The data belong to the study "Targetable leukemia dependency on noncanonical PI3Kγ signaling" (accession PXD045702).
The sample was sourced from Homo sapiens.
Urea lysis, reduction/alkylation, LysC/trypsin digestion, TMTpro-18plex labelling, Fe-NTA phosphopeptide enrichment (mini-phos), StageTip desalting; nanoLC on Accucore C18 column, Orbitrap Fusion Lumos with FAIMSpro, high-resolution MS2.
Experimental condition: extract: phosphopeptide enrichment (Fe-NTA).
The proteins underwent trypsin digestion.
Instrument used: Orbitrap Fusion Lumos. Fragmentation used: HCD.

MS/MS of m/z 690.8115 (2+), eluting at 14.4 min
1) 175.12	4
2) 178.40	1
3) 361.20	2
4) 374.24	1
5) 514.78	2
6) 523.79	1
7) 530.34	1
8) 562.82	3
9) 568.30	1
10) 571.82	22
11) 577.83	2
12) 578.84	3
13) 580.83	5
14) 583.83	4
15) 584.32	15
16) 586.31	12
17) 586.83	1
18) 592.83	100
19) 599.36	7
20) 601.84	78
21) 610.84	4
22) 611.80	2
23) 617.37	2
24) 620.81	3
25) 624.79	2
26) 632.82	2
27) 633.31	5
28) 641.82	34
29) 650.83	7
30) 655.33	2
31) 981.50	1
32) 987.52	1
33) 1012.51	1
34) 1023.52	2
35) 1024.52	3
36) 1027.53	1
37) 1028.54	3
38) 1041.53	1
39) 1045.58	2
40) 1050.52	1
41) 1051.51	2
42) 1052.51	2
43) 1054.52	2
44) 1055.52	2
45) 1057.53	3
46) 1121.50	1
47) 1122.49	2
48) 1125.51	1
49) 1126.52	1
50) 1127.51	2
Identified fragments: 175.12 = y1 | 361.20 = y2 | 530.34 = b2-H3PO4 | 568.30 = y4-H2O | 586.31 = y4 | 641.82 = parent-H3PO4++ | 655.33 = y5-H3PO4
What it could be: {"(tmtpro)-S(ph)RS(ph)PQWR": "99%"}
PTMs: a TMTpro tag on the N-terminus, phosphorylation on S1 and phosphorylation on S3; Chemical formula: C47[13C]7H88N16[15N]2O20P2; Precursor error: +0.8 ppm; Explained intensity: 16%; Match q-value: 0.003; From protein: Serine/arginine repetitive matrix protein 2 (SRRM2, Q9UQ35); Residues: 508-514; Measured neutral mass: 1379.608 Da